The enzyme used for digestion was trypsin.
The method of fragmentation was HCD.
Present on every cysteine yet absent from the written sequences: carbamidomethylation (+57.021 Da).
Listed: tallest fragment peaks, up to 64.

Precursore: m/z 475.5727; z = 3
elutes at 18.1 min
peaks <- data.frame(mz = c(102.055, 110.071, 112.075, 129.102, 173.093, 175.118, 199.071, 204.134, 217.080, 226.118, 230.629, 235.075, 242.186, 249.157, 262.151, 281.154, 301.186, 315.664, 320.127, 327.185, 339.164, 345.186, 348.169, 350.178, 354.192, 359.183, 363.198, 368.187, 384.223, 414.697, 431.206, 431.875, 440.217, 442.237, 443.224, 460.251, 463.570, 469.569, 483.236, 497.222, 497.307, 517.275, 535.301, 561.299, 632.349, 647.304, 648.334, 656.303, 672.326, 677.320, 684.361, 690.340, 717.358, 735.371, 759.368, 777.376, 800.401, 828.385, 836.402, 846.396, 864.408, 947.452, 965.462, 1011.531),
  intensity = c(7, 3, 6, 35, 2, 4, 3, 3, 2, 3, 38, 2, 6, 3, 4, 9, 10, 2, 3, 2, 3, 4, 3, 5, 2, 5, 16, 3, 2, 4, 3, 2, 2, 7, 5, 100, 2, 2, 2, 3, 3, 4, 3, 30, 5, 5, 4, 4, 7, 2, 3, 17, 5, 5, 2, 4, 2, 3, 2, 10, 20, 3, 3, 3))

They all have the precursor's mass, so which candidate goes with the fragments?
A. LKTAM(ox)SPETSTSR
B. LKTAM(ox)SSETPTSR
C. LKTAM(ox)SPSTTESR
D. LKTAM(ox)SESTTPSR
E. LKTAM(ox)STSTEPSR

It is B, LKTAM(ox)SSETPTSR. Matching b and y ions: 10 for A, 17 for B, 9 for C, 13 for D and 10 for E.

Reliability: very high, 99%
Explained peaks:
mz,ion
102.055,imm(E)
173.093,int. TA
175.118,y_1
199.071,int. SE-18
217.080,int. SE
230.629,y_4^2
235.075,int. M(ox)S
242.186,b_2
262.151,y_2
281.154,b_5^2
301.186,int. KTA
315.664,b_6-18^2
320.127,int. TAM(ox)
345.186,y_3-18
359.183,b_7-18^2
363.198,y_3
368.187,b_7^2
442.237,y_4-18
443.224,y_4-17
460.251,y_4
469.569,precursor-18^3
483.236,b_9^2
497.222,y_9-18^2
497.307,b_5-64
561.299,b_5
647.304,y_12-18^2
648.334,b_6
656.303,y_12^2
672.326,y_6-18
690.340,y_6
717.358,b_7-18
735.371,b_7
759.368,y_7-18
777.376,y_7
846.396,b_8-18
864.408,b_8
947.452,b_9-18
965.462,b_9